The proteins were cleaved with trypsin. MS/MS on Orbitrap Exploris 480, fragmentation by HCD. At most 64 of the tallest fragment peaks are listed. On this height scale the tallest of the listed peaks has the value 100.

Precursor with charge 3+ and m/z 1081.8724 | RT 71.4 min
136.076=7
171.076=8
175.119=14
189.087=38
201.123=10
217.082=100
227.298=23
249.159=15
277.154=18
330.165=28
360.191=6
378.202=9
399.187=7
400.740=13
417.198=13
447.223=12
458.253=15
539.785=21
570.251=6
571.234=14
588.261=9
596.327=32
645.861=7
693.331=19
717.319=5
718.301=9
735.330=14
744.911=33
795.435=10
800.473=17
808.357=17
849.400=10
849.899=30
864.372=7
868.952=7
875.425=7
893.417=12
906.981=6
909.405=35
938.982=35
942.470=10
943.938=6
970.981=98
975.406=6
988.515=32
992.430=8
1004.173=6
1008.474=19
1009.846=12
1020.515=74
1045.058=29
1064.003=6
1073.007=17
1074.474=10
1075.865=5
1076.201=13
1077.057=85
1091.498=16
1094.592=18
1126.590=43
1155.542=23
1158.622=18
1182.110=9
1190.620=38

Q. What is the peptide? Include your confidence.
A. SELSGNFEQVIVGM(ox)M(ox)TPTVLYDVQELRR
ID confidence: 0.99
Other candidates: none in contention

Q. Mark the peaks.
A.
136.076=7 Y immonium
171.076=8 unassigned
175.119=14 y1
189.087=38 a2
201.123=10 LS internal
217.082=100 b2
227.298=23 unassigned
249.159=15 unassigned
277.154=18 unassigned
330.165=28 b3
360.191=6 unassigned
378.202=9 unassigned
399.187=7 b4-H2O
400.740=13 y6²⁺
417.198=13 b4
447.223=12 unassigned
458.253=15 y7²⁺
539.785=21 y8²⁺
570.251=6 b6-H2O
571.234=14 b6-NH3
588.261=9 b6
596.327=32 y9²⁺
645.861=7 y10²⁺
693.331=19 unassigned
717.319=5 b7-H2O
718.301=9 b7-NH3
735.330=14 b7
744.911=33 y12²⁺
795.435=10 y13²⁺
800.473=17 y6
808.357=17 unassigned
849.400=10 unassigned
849.899=30 unassigned
864.372=7 b8
868.952=7 y14²⁺
875.425=7 unassigned
893.417=12 unassigned
906.981=6 unassigned
909.405=35 unassigned
938.982=35 y16-CH4SO²⁺
942.470=10 y15²⁺
943.938=6 unassigned
970.981=98 y16²⁺
975.406=6 b9-NH3
988.515=32 y17-CH4SO²⁺
992.430=8 b9
1004.173=6 unassigned
1008.474=19 unassigned
1009.846=12 y26³⁺
1020.515=74 y17²⁺
1045.058=29 y18-CH4SO²⁺
1064.003=6 unassigned
1073.007=17 unassigned
1074.474=10 b10-NH3
1075.865=5 prec-H2O³⁺
1076.201=13 prec-NH3³⁺
1077.057=85 y18²⁺
1091.498=16 b10
1094.592=18 y19-CH4SO²⁺
1126.590=43 y19²⁺
1155.542=23 unassigned
1158.622=18 y20-CH4SO²⁺
1182.110=9 y20-NH3²⁺
1190.620=38 y20²⁺
Likely co-fragmented peptide: IYTSPTWSAFVTDSSWSAR [z=2] - b2 277.154, b3 378.202, y6 693.331, y7 808.357, y8 909.405, y9 1008.474, y10 1155.542